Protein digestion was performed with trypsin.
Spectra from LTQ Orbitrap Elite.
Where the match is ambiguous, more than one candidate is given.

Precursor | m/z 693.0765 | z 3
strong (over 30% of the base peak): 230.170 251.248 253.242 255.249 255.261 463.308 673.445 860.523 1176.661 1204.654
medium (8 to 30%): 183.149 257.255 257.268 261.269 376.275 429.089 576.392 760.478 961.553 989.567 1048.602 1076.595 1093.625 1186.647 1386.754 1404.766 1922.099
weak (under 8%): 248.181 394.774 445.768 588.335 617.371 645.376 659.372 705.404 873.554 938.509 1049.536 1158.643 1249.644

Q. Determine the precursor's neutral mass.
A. 2076.208 Da, calculated as (m/z − 1.00728) × 3.

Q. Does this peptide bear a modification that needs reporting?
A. Modified: yes (a TMT 6/10/11-plex tag on the N-terminus, a TMT 6/10/11-plex tag on K2 and a TMT 6/10/11-plex tag on K13).

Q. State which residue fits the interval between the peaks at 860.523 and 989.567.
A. With a residue mass of 129.043, glutamate (E) matches the gap of 129.044.

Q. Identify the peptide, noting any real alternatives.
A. {"[TMT6plex]-AK[TMT6plex]SDESQLSPISK[TMT6plex]": "99%"}

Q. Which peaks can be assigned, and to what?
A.
376.275 y1
463.308 y2
576.392 y3
673.445 y4
760.478 y5
873.554 y6
860.523 b4
989.567 b5
1076.595 b6
1204.654 b7
659.372 b8^2
1404.766 b9
1186.647 b7-18
1386.754 b9-18
1048.602 a6
1176.661 a7
230.170 whole tag